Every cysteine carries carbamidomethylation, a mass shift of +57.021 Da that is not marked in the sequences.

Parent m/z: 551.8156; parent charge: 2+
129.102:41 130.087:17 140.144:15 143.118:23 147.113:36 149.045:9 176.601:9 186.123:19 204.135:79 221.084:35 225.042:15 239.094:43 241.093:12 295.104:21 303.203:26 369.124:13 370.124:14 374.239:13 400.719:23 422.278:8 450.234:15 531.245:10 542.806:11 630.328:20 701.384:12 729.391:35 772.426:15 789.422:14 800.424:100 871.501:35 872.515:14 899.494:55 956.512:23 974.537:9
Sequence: STRGEVVAVGK, probability 99%
Formula: C46H83N15O16
Monoisotopic mass: 1101.6142 Da
Precursor error: +2.2 ppm
Intensity explained: 66%
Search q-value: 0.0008
Neutral mass: 1101.617 Da
Order not fixed by the main ion series: S1-E5
Annotated peaks: 129.102 = y1-H2O | 130.087 = y1-NH3 | 147.113 = y1 | 186.123 = y2-H2O | 204.135 = y2 | 303.203 = y3 | 374.239 = y4 | 400.719 = b8++ | 531.245 = b5 | 542.806 = precursor-H2O++ | 630.328 = b6 | 729.391 = b7 | 772.426 = a8 | 800.424 = b8 | 871.501 = a9 | 899.494 = b9 | 956.512 = b10

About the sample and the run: Proteins were proteolysed with trypsin. The fragmentation method was HCD, and the measurements were made on LTQ Orbitrap Elite.